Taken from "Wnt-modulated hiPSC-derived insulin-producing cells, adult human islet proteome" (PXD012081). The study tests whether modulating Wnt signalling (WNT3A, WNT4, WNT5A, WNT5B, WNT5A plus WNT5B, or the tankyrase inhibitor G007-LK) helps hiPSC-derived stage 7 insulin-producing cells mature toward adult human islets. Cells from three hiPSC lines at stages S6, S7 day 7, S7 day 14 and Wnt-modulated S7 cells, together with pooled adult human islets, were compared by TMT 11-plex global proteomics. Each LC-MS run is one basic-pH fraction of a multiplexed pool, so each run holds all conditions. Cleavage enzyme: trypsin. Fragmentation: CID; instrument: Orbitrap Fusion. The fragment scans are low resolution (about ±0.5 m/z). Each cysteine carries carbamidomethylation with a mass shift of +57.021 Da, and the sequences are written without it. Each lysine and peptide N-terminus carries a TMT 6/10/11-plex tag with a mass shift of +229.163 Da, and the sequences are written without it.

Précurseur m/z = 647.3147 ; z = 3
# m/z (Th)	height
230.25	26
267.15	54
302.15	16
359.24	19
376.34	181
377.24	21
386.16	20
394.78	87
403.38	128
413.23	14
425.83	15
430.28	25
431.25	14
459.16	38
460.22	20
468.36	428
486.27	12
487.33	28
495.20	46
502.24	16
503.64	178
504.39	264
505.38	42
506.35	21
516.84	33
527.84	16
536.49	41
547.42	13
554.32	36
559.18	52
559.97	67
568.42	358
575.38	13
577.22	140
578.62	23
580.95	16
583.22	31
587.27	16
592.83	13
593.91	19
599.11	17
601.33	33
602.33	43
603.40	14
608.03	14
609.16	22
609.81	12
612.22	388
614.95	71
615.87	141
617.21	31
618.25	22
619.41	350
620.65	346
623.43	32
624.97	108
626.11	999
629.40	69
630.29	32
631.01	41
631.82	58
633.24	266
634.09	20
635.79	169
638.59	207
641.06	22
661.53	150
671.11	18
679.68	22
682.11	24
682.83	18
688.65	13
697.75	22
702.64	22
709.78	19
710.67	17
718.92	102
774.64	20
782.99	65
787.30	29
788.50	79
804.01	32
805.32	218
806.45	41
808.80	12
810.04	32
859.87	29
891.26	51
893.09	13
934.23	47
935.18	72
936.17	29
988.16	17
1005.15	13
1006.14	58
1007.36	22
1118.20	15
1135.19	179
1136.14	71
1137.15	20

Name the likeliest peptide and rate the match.
EM(ox)APNM(ox)AEWDQK - confident

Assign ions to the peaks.
468.36: b6++, 568.42: b8++, 619.41: y3, 504.39: y2, 805.32: y4, 376.34: y1, 503.64: b7++ or y6++, 661.53: b9++, 577.22: b3, 403.38: y4++, 624.97: y8-H2O++, 718.92: b10++, 602.33: y3-NH3, 505.38: y2 M+1, 806.45: y4 M+1, 601.33: y3-H2O, 487.33: y2-NH3, 377.24: y1 M+1, 603.40: y3-NH3 M+1